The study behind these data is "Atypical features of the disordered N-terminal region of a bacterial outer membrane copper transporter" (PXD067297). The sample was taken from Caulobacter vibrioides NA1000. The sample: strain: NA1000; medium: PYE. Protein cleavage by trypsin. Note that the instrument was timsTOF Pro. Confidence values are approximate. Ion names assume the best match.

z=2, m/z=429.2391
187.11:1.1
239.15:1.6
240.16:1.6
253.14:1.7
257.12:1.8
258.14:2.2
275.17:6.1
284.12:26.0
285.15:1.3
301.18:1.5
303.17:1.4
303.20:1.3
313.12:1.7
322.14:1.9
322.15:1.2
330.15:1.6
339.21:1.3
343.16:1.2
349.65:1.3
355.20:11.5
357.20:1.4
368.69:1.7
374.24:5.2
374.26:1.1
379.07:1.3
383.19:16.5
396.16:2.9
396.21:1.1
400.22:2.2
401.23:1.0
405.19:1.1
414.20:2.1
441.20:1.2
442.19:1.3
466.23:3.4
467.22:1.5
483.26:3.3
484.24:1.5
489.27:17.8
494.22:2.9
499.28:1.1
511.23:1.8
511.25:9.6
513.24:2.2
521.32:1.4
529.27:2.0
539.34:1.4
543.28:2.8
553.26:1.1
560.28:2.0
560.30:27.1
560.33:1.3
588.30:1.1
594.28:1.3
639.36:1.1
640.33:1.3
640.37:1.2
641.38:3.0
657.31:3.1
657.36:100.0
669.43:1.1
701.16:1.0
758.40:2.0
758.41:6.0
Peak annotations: 258.14 = y(2)-NH3 | 275.17 = y(2) | 284.12 = PAD internal | 374.24 = y(3) | 383.19 = PADV internal | 414.20 = ADVQ internal | 466.23 = b(5)-H2O | 484.24 = b(5) | 489.27 = y(4) | 511.25 = PADVQ internal | 543.28 = y(5)-NH3 | 560.30 = y(5) | 640.33 = y(6)-NH3 | 657.36 = y(6) | 758.41 = y(7)
Candidate: VTPADVQK
ID confidence: 99%
Formula: C37H64N10O13; Calculated mass: 856.4654 Da; Cleavages seen: 6 of 7; Organism: Caulobacter vibrioides; Precursor neutral mass: 856.464 Da; Residues whose order the peaks leave open: Q7-K8